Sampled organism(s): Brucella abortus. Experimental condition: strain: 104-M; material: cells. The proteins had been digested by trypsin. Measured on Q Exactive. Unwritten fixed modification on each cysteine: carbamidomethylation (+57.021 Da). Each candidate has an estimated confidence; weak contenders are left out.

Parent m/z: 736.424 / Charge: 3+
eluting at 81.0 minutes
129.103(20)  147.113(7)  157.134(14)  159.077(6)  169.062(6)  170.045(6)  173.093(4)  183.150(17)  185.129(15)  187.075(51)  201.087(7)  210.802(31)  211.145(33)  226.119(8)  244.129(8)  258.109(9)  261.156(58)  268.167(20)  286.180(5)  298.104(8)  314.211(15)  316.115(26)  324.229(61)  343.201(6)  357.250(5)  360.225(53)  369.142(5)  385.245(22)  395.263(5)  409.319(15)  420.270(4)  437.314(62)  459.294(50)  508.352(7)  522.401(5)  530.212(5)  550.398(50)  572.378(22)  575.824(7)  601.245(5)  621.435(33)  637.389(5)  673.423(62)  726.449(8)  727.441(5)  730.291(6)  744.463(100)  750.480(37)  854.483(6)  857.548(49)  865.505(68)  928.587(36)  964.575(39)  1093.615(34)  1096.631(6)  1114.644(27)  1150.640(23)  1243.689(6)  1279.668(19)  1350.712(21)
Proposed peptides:
1. PLLIIAEDVEGEALATLVVNK (near certain, 99%)
Formula: C100H171N23O32
Share of listed intensity explained: 85%
Bond coverage: 19 of 20
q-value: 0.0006
Species: Brucella abortus
Order taken from the database: P1-L2
Marked peaks:
y7: 744.463
b8: 865.505
y6: 673.423
b4: 437.314
b3: 324.229
y2: 261.156
y3: 360.225
b5: 550.398
y4: 459.294
y8: 857.548
b9: 964.575
b7: 750.480
y9: 928.587
b10: 1093.615
b6: 621.435
b2: 211.145
y11: 1114.644
int(AED): 316.115
b11: 1150.640
y5: 572.378
int(ATLV): 385.245
b13: 1350.712
y1-H2O: 129.103
a2: 183.150
int(TLV): 314.211
a4: 409.319
int(IA): 185.129
int(IA-CO): 157.134
int(GEA): 258.109
y7-H2O: 726.449
int(AED-H2O): 298.104
y2-NH3: 244.129
y1: 147.113
int(AE): 201.087
y11-H2O: 1096.631
y12: 1243.689
y3-NH3: 343.201
y7-NH3: 727.441
a5: 522.401
y8-H2O^2: 420.270
int(AT): 173.093